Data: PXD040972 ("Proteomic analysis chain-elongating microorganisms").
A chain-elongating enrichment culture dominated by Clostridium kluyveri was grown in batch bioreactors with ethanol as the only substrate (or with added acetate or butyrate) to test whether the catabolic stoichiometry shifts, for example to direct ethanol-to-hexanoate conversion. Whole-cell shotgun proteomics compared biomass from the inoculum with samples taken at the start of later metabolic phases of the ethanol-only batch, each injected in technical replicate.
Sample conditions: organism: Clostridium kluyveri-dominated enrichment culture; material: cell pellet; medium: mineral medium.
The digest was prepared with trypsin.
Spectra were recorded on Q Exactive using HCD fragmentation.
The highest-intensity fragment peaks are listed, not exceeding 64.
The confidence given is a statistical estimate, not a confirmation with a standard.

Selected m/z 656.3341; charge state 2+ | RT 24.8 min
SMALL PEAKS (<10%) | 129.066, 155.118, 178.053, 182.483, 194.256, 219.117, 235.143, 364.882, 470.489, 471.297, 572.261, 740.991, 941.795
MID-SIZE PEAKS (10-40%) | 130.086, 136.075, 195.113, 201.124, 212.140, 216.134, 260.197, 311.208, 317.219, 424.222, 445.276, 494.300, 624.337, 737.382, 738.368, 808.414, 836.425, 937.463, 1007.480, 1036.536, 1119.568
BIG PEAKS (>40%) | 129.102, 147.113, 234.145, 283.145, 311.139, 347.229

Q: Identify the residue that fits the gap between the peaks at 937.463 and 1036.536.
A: Spacing 99.073 -> valine (V), residue mass 99.068.

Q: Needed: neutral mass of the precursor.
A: M = (m/z − 1.00728) × 2 = 1310.654 Da.

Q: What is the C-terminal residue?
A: That is lysine (K).

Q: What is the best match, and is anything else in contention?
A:
#1 KM[Oxidation]VEAYEQGLK [very strong]

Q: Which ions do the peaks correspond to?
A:
y1-H2O+	129.102
y1-NH3+	130.086
Imm-Y	136.075
y1+	147.113
b2-CH4SO+	212.140
y2+	260.197
b3-CH4SO+	311.208
y3+	317.219
y4+	445.276
precursor-CH4SO++	624.337
y6+	737.382
y7+	808.414
y8+	937.463
y9+	1036.536
y10-CH4SO+	1119.568

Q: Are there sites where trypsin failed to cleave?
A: 1, C-terminal to K1.

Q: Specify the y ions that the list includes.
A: y1, y2, y3, y4, y6, y7, y8 and y9.

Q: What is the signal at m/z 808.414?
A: The peak at m/z 808.414 is y7+: the last 7 residues (AYEQGLK), charge 1+.

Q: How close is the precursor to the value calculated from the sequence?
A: The calculated value is m/z 656.3343, and the resulting error is -0.3 ppm.